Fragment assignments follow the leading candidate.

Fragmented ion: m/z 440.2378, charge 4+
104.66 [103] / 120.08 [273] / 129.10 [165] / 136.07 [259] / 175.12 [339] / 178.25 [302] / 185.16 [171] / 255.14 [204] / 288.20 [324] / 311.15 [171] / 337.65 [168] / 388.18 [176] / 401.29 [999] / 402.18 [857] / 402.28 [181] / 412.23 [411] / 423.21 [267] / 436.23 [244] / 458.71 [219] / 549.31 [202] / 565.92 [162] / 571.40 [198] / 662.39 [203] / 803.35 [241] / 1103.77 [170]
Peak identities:
ion	m/z
y1 +R	175.12
y2 +L	288.20
y3 +I	401.29
y5 +GI	571.40
b6++	337.65
b7 +E	803.35
b7++	402.18
b8++ +L	458.71
Ranked matches:
  HGHDINELVGDGIILR [very likely]
Formula: C76H124N24O24; Precursor mass error: +0.0 ppm; Matched intensity: 48%; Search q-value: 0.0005; Order not fixed by the main ion series: H1-N6, V9-D11, G12-I13

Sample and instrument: Sample details: organism: Saccharomyces cerevisiae. The protease here was trypsin. The peptide ions were fragmented by HCD.